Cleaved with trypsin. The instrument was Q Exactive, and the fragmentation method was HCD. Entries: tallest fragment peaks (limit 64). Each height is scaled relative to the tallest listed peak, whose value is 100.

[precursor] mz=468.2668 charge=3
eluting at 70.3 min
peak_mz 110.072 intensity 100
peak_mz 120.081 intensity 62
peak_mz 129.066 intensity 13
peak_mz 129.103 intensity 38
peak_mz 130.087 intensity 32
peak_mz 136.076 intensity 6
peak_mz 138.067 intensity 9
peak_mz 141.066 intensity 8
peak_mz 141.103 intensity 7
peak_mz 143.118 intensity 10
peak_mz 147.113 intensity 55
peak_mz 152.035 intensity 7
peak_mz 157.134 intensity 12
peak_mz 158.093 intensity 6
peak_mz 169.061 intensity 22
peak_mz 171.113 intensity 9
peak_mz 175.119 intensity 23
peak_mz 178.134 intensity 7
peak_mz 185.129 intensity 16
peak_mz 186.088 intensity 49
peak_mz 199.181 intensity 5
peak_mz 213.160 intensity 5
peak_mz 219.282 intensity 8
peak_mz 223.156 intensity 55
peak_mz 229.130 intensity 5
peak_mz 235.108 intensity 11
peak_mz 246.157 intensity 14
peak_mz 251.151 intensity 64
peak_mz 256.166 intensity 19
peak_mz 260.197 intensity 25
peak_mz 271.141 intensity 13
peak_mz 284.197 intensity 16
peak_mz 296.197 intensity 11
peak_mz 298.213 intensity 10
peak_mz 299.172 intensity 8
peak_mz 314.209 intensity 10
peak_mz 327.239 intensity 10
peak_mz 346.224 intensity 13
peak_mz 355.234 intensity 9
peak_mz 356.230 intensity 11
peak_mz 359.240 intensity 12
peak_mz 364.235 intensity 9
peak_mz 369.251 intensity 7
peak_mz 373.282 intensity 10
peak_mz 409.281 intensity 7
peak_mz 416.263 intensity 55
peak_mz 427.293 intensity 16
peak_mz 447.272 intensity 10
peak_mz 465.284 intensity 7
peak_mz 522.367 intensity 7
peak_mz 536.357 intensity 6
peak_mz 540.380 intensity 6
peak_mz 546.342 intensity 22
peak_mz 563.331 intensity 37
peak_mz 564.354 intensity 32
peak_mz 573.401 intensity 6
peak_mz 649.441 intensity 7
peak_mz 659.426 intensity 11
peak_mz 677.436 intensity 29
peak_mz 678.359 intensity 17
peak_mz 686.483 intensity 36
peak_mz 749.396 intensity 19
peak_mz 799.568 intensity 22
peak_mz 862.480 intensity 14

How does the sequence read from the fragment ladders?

Converting the precursor at m/z 468.2668 (3+) to neutral mass gives 1401.779 Da.

y series read C-terminus first; origin at water plus a proton (19.018):
y1 175.119: +156.101 = R
y2 246.157: +71.038 = A
y3 359.240: +113.083 = L/I
y4 416.263: +57.023 = G
y5 563.331: +147.068 = F
y6 678.359: +115.028 = D
y7 749.396: +71.037 = A
y8 862.480: +113.084 = L/I
How far from the last y ion to MH+? 540.31 = residues not identified by this step

b series read N-terminus first; origin at a proton (1.007):
b2 186.088: +185.081 = a gap that fits A + N, or G + Q (order open)
b3 299.172: +113.084 = L/I

Between the cleavages of b 299.172 and y 862.480, by the precursor mass: 242.14 = a gap that fits E + L/I, or K + N (order open)

That gives [185.081 Da]L[242.14 Da]LADFGLAR; these steps do not settle the rest. Read L as L or I.

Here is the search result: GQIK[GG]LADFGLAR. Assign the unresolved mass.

GQ accounts for the 185.081 gap (calc. 185.080).
K[GG] accounts for the 242.14 gap (calc. 242.138).
Its calculated mass is 1401.773 Da, and the precursor gives 1401.779.

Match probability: 85%
Alternatives: GQLK[GG]IADFGLAR (confidence 10%)
Peaks accounted for for the leading candidate: F immonium (120.081), y4 (416.263), b2 (186.088), y5 (563.331), y1 (175.119), b2-NH3 (169.061), y7 (749.396), y6 (678.359), y8 (862.480), y2 (246.157), y3 (359.240), b3 (299.172), a2 (158.093), y2-NH3 (229.130)
Probable second peptide in the scan: HLLTVLLK, charge 2, m/z 468.82; its peaks: y1 (147.113), b2 (251.151), y2 (260.197), b3 (364.235), y3 (373.282), b4 (465.284), b5 (564.354), y5 (573.401), b6 (677.436), y6 (686.483), y7 (799.568)